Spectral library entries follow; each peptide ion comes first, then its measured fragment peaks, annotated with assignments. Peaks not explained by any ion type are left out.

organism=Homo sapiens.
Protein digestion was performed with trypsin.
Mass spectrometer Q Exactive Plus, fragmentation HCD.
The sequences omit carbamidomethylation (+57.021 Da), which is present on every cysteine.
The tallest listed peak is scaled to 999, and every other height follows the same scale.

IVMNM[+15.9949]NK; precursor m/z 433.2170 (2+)
* (129.102,999) [y1-H2O+]
* (130.086,242) [y1-NH3+]
* (147.113,296) [y1+]
* (185.165,486) [a2+]
* (213.159,114) [b2+]
* (261.157,50) [y2+]
* (344.194,77) [b3+]
* (408.190,74) [y3+]
* (458.237,95) [b4+]
* (522.231,73) [y4+]
* (589.275,249) [y5-CH4SO+]
* (653.269,185) [y5+]
* (688.341,79) [y6-CH4SO+]
* (752.331,75) [y6+]
Assignment confidence: firm, 99%

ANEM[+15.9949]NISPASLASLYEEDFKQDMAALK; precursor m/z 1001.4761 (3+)
* (129.103,399) [y1-H2O+]
* (136.076,281) [immonium Y]
* (147.113,438) [y1+]
* (186.088,773) [b2+]
* (201.123,274) [int. IS]
* (228.135,313) [int. NI]
* (238.119,354) [int. SPA-H2O]
* (244.093,298) [int. NE]
* (256.129,450) [int. SPA]
* (260.196,460) [y2+]
* (262.085,448) [int. M[+15.9949]N]
* (277.085,409) [int. EM[+15.9949]]
* (315.129,785) [b3+]
* (331.235,411) [y3+]
* (373.117,617) [int. NEM[+15.9949]-H2O]
* (391.127,550) [int. NEM[+15.9949]]
* (402.270,321) [y4+]
* (462.160,424) [b4+]
* (527.282,720) [int. PASLAS]
* (533.311,659) [y5+]
* (559.179,400) [b5-NH3+]
* (576.206,269) [b5+]
* (648.335,330) [y6+]
* (661.292,260) [a6+]
* (672.263,422) [b6-NH3+]
* (689.287,588) [b6+]
* (904.478,295) [y8+]
* (1029.997,397) [y18++]
* (1051.553,437) [y9+]
* (1114.042,560) [y20++]
* (1114.549,880) [y20++ isotope]
* (1157.571,963) [y21++]
* (1166.575,321) [y10+]
* (1587.742,999) [y13+]
* (1700.825,288) [y14+]
* (1787.821,388) [y15+]
* (1788.827,472) [y15+ isotope]
Assignment confidence: firm, 99%

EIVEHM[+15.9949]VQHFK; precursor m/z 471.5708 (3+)
* (101.071,54) [immonium Q]
* (102.055,185) [a1+]
* (110.072,999) [immonium H]
* (120.081,361) [immonium F]
* (129.102,735) [y1-H2O+]
* (130.086,187) [y1-NH3+]
* (147.113,342) [y1+]
* (215.139,665) [a2+]
* (225.124,125) [b2-H2O+]
* (243.133,81) [b2+]
* (276.170,85) [y2-H2O+]
* (294.181,469) [y2+]
* (324.191,59) [b3-H2O+]
* (348.167,55) [int. VEH-H2O]
* (366.176,192) [int. VEH]
* (431.243,322) [y3+]
* (463.220,65) [y7-NH3++]
* (504.259,145) [y8-CH4SO++]
* (512.230,73) [int. HM[+15.9949]VQ]
* (527.251,256) [y8-H2O++]
* (536.256,144) [y8++]
* (541.286,93) [y4-H2O+]
* (542.277,167) [y4-NH3+]
* (553.790,249) [y9-CH4SO++]
* (559.303,149) [y4+]
* (585.790,209) [y9++]
* (658.369,271) [y5+]
* (741.406,328) [y6-CH4SO+]
* (805.401,204) [y6+]
* (878.464,116) [y7-CH4SO+]
* (942.456,76) [y7+]
Assignment confidence: firm, 99%

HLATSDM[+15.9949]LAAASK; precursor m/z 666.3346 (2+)
* (110.072,964) [immonium H]
* (129.102,400) [y1-H2O+]
* (130.087,147) [y1-NH3+]
* (145.097,131) [int. AT-CO]
* (147.113,241) [y1+]
* (173.092,190) [int. AT]
* (216.134,81) [y2-H2O+]
* (223.156,935) [a2+]
* (234.145,189) [y2+]
* (251.150,999) [b2+]
* (304.177,243) [b3-H2O+]
* (322.186,111) [b3+]
* (376.221,125) [y4+]
* (386.669,55) [b7++]
* (443.208,80) [b8++]
* (447.259,122) [y5+]
* (560.336,50) [y6+]
* (634.333,114) [precursor-CH4SO++]
* (643.376,50) [y7-CH4SO+]
* (657.327,54) [precursor-H2O++]
* (772.331,123) [b7+]
* (909.426,52) [y9+]
* (946.483,93) [y10-CH4SO+]
* (1010.472,78) [y10+]
* (1017.525,457) [y11-CH4SO+]
* (1081.523,287) [y11+]
* (1194.586,65) [y12+]
Assignment confidence: firm, 99%

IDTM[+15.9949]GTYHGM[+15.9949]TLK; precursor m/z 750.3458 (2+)
* (110.072,358) [immonium H]
* (129.102,999) [y1-H2O+]
* (130.087,332) [y1-NH3+]
* (136.076,286) [immonium Y]
* (147.113,650) [y1+]
* (201.124,287) [a2+]
* (229.118,503) [b2+]
* (260.198,167) [y2+]
* (330.168,258) [b3+]
* (459.195,159) [b4-H2O+]
* (501.303,281) [y5-CH4SO+]
* (565.303,216) [y5+]
* (684.793,200) [y12-H2O++]
* (702.356,513) [y6+]
* (718.345,258) [precursor-CH4SO++]
* (865.436,242) [y7+]
* (1023.478,350) [y9+]
Assignment confidence: firm, 99%